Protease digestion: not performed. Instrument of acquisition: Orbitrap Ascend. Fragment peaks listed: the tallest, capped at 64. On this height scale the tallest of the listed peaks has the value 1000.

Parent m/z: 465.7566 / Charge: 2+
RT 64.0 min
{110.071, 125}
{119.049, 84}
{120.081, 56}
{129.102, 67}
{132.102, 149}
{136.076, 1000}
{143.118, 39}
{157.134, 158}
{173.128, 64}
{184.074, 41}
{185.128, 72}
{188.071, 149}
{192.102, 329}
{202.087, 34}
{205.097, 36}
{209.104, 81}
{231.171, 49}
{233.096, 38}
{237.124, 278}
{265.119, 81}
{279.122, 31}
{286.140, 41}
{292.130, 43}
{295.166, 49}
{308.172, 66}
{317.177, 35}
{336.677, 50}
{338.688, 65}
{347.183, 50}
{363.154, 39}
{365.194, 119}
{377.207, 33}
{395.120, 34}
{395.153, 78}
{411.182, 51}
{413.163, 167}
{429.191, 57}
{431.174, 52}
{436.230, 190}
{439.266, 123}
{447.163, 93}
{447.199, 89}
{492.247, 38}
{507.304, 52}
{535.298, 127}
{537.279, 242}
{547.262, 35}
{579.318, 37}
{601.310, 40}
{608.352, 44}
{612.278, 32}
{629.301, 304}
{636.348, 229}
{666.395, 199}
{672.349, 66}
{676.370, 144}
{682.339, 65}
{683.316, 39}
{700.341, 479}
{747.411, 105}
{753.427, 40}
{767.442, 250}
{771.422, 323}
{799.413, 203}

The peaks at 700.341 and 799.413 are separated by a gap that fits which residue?
The gap is 99.072, which matches valine (V), residue mass 99.068.

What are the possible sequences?
YTNLHAVL - very strong

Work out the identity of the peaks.
136.076 (imm(Y)) | 700.341 (b6) | 629.301 (b5) | 237.124 (a2) | 767.442 (y7) | 799.413 (b7) | 666.395 (y6) | 436.230 (int. NLHA) | 132.102 (y1) | 110.071 (imm(H)) | 439.266 (y4) | 365.194 (int. NLH) | 209.104 (int. HA) | 265.119 (b2) | 308.172 (int. HAV) | 672.349 (a6) | 682.339 (b6-18) | 231.171 (y2) | 601.310 (a5) | 683.316 (b6-17) | 492.247 (b4) | 612.278 (b5-17)

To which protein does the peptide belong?
Prostacyclin synthase (PTGIS, Q16647), residues 141 to 148.

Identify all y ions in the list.
y1, y2, y4, y6 and y7.

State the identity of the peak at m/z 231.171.
The peak at m/z 231.171 is y2: the last 2 residues (VL), charge 1+.

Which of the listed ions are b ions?
b2, b4, b5, b6 and b7.